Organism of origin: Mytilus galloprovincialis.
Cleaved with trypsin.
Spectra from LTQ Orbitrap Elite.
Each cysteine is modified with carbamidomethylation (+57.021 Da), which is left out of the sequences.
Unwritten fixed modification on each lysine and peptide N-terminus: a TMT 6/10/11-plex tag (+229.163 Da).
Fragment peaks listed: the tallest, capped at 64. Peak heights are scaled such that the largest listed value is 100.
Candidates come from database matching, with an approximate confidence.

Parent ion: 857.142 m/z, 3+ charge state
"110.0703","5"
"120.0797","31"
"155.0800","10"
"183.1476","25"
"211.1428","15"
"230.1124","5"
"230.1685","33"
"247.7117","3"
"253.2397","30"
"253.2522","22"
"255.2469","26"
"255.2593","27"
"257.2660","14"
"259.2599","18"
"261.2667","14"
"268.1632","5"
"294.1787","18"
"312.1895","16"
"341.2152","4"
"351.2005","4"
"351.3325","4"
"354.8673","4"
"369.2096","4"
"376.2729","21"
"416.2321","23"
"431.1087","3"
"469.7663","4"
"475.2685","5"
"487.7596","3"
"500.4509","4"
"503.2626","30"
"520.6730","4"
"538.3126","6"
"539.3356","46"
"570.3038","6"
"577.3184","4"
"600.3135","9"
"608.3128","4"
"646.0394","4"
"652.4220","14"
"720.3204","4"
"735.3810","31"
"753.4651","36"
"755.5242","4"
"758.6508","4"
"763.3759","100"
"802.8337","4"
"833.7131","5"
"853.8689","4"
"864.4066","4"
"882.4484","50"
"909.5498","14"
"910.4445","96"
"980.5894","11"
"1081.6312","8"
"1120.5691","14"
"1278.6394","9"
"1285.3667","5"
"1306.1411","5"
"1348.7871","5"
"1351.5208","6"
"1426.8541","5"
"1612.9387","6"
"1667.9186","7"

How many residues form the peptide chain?
Length: 20 residues.

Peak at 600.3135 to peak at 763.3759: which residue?
A difference of 163.0624 is observed; it matches tyrosine (Y), residue mass 163.0633.

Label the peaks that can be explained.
[(376.2729, "y1"), (539.3356, "y2"), (652.4220, "y3"), (753.4651, "y4"), (909.5498, "y6"), (980.5894, "y7"), (1081.6312, "y8"), (1348.7871, "y11"), (416.2321, "b2"), (503.2626, "b3"), (600.3135, "b4"), (763.3759, "b5"), (910.4445, "b6"), (1120.5691, "b8"), (1278.6394, "b10"), (475.2685, "a3"), (735.3810, "a5"), (882.4484, "a6"), (155.0800, "int(GP)"), (183.1476, "int(PL-CO)"), (211.1428, "int(PL)"), (230.1124, "int(TAG)"), (268.1632, "int(GPL)"), (294.1787, "int(PLT-H2O)"), (312.1895, "int(PLT)"), (369.2096, "int(PLTG)"), (120.0797, "immonium F"), (230.1685, "cleaved tag")]

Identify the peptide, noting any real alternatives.
  ADSPYFPLTGPLTAGVTLYK, 0.99

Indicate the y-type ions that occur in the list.
y1, y2, y3, y4, y6, y7, y8 and y11.

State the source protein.
Vitellogenin domain-containing protein (MGAL_10B060088, A0A8B6F476), residues 871 to 890 (not unique: other genes encoding it, 2).

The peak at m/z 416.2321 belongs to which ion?
At m/z 416.2321 the ion is b2, which denotes the first 2 residues (AD), charge 1+.